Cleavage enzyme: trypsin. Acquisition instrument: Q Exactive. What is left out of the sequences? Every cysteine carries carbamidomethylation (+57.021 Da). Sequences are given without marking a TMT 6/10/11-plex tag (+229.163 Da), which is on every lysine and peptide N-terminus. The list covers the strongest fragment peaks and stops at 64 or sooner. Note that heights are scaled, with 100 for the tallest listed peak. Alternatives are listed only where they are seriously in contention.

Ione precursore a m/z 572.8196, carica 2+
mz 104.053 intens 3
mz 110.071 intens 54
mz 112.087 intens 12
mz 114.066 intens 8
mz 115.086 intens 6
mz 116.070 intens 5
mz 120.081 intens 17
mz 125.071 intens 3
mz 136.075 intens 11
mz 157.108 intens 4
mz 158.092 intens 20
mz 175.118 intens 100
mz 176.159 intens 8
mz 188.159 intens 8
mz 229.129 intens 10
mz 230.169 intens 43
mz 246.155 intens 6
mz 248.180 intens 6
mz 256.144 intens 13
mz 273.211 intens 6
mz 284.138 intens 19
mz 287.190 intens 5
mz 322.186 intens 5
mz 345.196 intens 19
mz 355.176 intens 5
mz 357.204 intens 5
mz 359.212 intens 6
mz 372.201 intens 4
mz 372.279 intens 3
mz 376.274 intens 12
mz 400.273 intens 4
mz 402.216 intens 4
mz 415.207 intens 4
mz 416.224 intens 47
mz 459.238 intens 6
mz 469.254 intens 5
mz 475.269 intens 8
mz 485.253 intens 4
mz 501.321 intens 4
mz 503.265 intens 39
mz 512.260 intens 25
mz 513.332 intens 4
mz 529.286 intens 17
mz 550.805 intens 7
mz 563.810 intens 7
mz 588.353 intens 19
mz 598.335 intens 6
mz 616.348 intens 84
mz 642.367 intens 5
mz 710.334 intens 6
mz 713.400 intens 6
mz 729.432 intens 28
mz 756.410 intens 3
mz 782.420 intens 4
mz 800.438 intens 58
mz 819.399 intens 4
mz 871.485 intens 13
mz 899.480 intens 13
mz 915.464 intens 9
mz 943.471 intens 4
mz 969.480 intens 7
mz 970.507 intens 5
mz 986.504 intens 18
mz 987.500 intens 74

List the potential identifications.
DGTLPWAR 99%

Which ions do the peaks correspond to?
imm. R-NH3 112.087 | y1-H2O 157.108 | y1-NH3 158.092 | y1 175.118 | y2-NH3 229.129 | intact tag 230.169 | y2 246.155 | int(PW-CO) 256.144 | int(PW) 284.138 | b1 345.196 | int(PWA) 355.176 | b2 402.216 | y3-NH3 415.207 | a3 475.269 | b3-H2O 485.253 | b3 503.265 | y4-NH3 512.260 | y4 529.286 | precursor-H2O++ 563.810 | a4 588.353 | b4-H2O 598.335 | b4 616.348 | y5 642.367 | b5 713.400 | y7-H2O 782.420 | y7 800.438 | a6 871.485 | b6 899.480 | b7 970.507

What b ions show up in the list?
b1, b2, b3, b4, b5, b6 and b7.